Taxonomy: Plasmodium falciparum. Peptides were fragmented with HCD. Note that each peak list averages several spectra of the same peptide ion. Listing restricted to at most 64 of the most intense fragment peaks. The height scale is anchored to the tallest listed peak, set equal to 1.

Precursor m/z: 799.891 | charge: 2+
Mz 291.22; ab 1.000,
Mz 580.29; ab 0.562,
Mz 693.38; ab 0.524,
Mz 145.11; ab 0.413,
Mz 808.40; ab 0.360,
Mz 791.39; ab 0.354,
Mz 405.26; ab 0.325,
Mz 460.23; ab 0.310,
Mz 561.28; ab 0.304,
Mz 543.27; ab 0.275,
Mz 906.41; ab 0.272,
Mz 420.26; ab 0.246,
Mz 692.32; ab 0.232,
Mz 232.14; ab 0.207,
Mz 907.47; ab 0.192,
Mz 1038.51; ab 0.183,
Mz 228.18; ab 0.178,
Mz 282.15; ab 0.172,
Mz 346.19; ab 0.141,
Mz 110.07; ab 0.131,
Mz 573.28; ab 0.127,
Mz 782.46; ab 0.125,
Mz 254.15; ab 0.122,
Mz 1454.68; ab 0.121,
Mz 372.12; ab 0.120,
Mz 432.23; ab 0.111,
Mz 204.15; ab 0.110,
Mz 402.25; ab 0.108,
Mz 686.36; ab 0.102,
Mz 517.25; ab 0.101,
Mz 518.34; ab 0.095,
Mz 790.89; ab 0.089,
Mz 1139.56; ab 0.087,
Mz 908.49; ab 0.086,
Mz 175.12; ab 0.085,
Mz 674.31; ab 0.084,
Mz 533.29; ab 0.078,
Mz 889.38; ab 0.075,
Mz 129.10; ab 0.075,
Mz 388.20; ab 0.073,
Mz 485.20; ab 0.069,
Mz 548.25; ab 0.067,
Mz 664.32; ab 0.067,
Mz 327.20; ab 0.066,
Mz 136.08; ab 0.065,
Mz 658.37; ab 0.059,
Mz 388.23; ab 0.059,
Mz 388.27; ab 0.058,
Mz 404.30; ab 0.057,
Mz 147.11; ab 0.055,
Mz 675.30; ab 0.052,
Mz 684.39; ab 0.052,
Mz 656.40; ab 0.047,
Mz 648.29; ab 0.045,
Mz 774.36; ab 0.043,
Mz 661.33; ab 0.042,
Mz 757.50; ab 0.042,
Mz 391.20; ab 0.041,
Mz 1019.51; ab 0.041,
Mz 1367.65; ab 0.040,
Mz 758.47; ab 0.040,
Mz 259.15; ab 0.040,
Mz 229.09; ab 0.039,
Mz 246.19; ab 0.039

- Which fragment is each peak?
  [(291.22, "y1 +K[iTRAQ4plex]"), (420.26, "y2 +E"), (580.29, "y3 +C[Carbamidomethyl]"), (693.38, "y4 +I"), (808.40, "y5 +D"), (907.47, "y6 +V"), (1038.51, "y7 +M"), (1139.56, "y8 +T"), (1367.65, "y10 +NN"), (232.14, "b1 +[iTRAQ4plex]-S"), (346.19, "b2 +N"), (460.23, "b3 +N"), (561.28, "b4 +T"), (692.32, "b5 +M"), (791.39, "b6 +V"), (906.41, "b7 +D"), (1019.51, "b8 +I"), (402.25, "y2-18"), (543.27, "b4-18"), (674.31, "b5-18"), (675.30, "b5-17"), (774.36, "b6-17"), (889.38, "b7-17"), (204.15, "a1"), (432.23, "a3"), (533.29, "a4"), (664.32, "a5"), (790.89, "precursor-18^2"), (229.09, "internal NN"), (145.11, "tag ion"), (908.49, "y6+i")]

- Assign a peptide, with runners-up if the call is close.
  [iTRAQ4plex]-SNNTMVDIC[Carbamidomethyl]EK[iTRAQ4plex]
Posterior probability: 0.99
Competing matches: none